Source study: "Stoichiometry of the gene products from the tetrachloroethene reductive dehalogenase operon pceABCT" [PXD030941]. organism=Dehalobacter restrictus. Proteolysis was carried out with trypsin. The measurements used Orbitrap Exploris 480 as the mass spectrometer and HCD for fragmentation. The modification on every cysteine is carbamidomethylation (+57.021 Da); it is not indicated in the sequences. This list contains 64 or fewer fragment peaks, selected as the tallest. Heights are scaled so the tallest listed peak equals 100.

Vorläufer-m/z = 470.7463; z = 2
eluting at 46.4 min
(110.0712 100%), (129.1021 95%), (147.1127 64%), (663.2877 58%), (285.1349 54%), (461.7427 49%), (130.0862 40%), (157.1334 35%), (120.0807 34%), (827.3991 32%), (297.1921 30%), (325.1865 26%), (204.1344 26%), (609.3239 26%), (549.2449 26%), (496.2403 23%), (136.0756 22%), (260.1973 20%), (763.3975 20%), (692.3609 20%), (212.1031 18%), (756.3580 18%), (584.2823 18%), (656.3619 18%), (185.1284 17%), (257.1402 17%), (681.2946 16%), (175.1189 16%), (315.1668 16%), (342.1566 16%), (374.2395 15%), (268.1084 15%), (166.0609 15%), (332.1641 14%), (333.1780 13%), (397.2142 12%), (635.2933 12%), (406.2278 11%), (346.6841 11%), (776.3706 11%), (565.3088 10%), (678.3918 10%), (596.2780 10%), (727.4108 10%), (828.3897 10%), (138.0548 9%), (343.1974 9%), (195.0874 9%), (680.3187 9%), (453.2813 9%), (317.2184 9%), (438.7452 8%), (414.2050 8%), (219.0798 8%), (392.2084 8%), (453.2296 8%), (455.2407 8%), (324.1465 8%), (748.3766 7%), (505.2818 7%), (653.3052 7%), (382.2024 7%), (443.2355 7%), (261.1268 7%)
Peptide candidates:
1. LAM(+15.99)LYEGK (99%)
Elemental formula: C42H69N9O13S
Theoretical neutral mass: 939.4736 Da
Precursor error: +4.8 ppm
Backbone bonds with an ion: 7 of 7
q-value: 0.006
Taxon: Dehalobacter restrictus
Observed mass: 939.478 Da
Order taken from the database: none
Ions assigned:
129.1021: y(1)-H2O+
130.0862: y(1)-NH3+
136.0756: imm. Y
147.1127: y(1)+
157.1334: a(2)+
185.1284: b(2)+
204.1344: y(2)+
315.1668: y(3)-H2O+
332.1641: b(3)+
333.1780: y(3)+
382.2024: y(7)-CH4SO++
414.2050: y(7)++
438.7452: precursor-CH4SO++
461.7427: precursor-H2O++
496.2403: y(4)+
609.3239: y(5)+
692.3609: y(6)-CH4SO+
756.3580: y(6)+
763.3975: y(7)-CH4SO+
776.3706: b(7)-H2O+
827.3991: y(7)+